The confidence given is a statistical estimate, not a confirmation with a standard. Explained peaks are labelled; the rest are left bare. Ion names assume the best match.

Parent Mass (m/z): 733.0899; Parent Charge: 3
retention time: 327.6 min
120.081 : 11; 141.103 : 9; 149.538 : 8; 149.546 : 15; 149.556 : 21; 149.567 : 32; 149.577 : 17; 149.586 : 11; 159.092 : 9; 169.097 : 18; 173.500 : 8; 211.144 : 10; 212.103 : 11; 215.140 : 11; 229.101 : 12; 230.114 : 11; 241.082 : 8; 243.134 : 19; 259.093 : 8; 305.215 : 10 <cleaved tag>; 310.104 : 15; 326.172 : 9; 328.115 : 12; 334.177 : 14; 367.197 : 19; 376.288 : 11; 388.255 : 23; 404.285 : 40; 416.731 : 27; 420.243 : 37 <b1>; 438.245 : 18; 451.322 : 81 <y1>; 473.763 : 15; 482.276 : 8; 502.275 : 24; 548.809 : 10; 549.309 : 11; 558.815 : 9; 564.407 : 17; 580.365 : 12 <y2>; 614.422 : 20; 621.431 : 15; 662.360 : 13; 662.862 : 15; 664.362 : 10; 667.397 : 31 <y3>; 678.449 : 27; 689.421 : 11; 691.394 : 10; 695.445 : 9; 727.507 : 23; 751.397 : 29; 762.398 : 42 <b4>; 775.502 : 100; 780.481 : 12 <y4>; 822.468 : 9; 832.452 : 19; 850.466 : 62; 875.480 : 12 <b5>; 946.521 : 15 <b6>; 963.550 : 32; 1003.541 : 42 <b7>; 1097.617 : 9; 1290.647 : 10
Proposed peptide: [+304.2071]-DNLDLAGLTSLLSEK[+304.2071] (confidence 99%)
Modified residues: a TMTpro tag on the N-terminus and a TMTpro tag on K15 | Elemental formula: C84[13C]14H167N19[15N]4O32 | Precursor mass error: -0.9 ppm | Explained intensity: 23% | Protein: CST complex subunit STN1 (Stn1, Q8K2X3) | Protein positions: 207-221 | Taxon: Mus musculus | Measured neutral mass: 2196.248 Da | Order not fixed by the main ion series: N2-D4, L8-L11

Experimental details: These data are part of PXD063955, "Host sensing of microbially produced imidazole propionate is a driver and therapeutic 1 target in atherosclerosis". The sample was taken from Mus musculus. Enzyme used for proteolysis: trypsin. MS instrument: Orbitrap Fusion | fragmentation: HCD.